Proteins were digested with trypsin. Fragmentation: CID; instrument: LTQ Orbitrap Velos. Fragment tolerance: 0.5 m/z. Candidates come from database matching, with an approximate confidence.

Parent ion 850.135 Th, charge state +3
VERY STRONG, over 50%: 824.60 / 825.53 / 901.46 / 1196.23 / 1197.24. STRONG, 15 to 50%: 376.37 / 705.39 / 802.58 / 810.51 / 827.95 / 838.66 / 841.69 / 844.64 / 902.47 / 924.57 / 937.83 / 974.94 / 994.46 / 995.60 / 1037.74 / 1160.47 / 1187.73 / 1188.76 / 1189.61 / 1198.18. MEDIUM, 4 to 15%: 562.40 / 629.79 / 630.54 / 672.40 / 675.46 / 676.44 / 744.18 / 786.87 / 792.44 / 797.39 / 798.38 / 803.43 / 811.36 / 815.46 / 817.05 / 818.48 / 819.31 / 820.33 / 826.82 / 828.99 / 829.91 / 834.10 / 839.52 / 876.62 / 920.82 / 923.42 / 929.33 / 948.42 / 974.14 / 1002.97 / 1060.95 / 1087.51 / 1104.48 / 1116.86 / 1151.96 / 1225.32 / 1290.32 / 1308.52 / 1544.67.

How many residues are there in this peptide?
Residues: 15.

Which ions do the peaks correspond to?
376.37 → y1
562.40 → y3
675.46 → y4
901.46 → y6
629.79 → y7++
744.18 → y9++
929.33 → y12++
1002.97 → y13++
1116.86 → y14++
820.33 → b4
948.42 → b5
824.60 → b9++
937.83 → b11++
1037.74 → b13++
1087.51 → b14++
815.46 → b9-H2O++
902.47 → y6 isotope

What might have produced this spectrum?
- (+229.16)-SC(+125.05)FQQNNNK(+229.16)PEISVK(+229.16) - 99%